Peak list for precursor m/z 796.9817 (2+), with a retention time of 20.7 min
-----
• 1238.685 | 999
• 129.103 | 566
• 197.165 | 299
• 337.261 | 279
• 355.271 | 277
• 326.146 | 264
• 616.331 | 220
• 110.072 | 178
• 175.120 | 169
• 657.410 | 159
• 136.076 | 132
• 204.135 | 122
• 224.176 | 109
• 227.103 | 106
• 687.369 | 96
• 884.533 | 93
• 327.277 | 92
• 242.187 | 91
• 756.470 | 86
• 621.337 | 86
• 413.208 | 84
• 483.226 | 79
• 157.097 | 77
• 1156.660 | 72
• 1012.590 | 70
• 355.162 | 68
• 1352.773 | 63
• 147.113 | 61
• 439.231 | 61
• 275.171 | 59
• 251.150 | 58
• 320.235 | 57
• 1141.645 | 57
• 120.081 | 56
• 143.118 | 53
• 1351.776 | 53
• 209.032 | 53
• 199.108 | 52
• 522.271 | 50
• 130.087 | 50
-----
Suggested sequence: KLIPEQQVGVNIVR
Posterior probability: 0.99
Next best: none
Mass error: +4.9 ppm
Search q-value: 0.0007
Organism: Nitrospira moscoviensis
Precursor neutral mass: 1591.949 Da
Peptide ends: one end was not made by the enzyme
Order not fixed by the main ion series: K1-L2, G9-V13
Fragment matches: 129.103 is internal VG-CO, 157.097 is internal VG, 175.120 is y_1, 199.108 is internal PE-CO, 224.176 is b_2-H2O, 227.103 is internal PE, 242.187 is b_2, 327.277 is a_3, 337.261 is b_3-H2O, 355.162 is internal PEQ, 355.271 is b_3, 657.410 is y_6, 756.470 is y_7, 884.533 is y_8, 1012.590 is y_9, 1141.645 is y_10, 1238.685 is y_11, 1351.776 is y_12, 1352.773 is y_12 isotope

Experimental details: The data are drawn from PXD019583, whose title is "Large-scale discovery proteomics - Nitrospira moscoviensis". The material is from Nitrospira moscoviensis. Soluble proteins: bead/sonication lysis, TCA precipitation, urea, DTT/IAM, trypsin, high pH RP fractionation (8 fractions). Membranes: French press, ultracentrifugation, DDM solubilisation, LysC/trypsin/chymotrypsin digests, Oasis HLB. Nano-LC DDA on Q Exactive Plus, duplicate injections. The sample: strain: M-1; genome: NZ_CP011801.1; material: cells; medium: NOB mineral salts medium with nitrite; setting: membrane bioreactor, steady state; extract: membrane protein fraction (DDM solubilised). enzyme=trypsin.